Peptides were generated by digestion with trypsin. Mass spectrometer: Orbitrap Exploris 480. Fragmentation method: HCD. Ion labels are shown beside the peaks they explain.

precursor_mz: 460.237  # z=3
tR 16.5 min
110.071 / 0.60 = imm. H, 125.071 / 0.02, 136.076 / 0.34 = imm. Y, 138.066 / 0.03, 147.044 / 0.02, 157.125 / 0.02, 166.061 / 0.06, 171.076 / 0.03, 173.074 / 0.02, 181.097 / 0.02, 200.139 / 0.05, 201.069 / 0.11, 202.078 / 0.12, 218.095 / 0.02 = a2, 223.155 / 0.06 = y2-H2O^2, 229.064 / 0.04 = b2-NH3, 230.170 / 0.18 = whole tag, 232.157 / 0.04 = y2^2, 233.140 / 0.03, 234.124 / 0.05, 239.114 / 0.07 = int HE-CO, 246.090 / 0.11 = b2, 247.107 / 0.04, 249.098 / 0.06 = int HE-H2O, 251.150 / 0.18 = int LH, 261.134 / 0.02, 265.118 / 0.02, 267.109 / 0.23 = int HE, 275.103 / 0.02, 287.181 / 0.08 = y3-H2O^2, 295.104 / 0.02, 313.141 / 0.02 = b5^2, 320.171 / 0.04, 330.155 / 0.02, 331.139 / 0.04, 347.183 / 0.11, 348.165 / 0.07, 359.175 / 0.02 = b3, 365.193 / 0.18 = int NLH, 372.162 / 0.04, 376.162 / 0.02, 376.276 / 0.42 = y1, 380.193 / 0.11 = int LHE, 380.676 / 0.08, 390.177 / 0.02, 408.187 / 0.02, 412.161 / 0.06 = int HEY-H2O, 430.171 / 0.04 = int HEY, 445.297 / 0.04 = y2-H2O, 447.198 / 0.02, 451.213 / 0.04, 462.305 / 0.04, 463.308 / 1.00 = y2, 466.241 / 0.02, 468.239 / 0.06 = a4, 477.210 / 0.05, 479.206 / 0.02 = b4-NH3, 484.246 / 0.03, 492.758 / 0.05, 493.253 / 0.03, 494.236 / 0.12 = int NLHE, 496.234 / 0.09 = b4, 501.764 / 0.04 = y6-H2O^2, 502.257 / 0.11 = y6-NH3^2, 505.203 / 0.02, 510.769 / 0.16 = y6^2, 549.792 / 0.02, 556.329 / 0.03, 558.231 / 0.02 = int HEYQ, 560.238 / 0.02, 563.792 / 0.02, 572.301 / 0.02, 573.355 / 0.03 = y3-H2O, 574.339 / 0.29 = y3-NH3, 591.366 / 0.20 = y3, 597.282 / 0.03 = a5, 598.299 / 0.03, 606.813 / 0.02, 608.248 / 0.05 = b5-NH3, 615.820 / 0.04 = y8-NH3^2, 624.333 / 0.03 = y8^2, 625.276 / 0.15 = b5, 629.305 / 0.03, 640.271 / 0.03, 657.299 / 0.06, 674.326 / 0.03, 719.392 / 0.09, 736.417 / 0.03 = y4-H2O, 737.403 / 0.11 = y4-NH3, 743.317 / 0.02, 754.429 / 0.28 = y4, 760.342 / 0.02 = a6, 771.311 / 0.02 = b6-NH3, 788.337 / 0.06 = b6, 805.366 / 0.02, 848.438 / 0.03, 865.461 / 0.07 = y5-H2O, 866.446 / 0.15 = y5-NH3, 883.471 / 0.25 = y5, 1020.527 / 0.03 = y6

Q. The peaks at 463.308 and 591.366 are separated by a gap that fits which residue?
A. Spacing 128.058 -> glutamine (Q), residue mass 128.059.

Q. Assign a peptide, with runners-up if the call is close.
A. MNLHEYQSK(+229.16) [99%]

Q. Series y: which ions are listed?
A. y1, y2, y3, y4, y5, y6 and y8.

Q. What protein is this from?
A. Succinate--CoA ligase [ADP-forming] subunit beta (sucC, A0A1Z3W4L7, Chryseobacterium indologenes), residues 1 to 9 (shared; other genes: 1).

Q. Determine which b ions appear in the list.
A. b2, b3, b4, b5 and b6.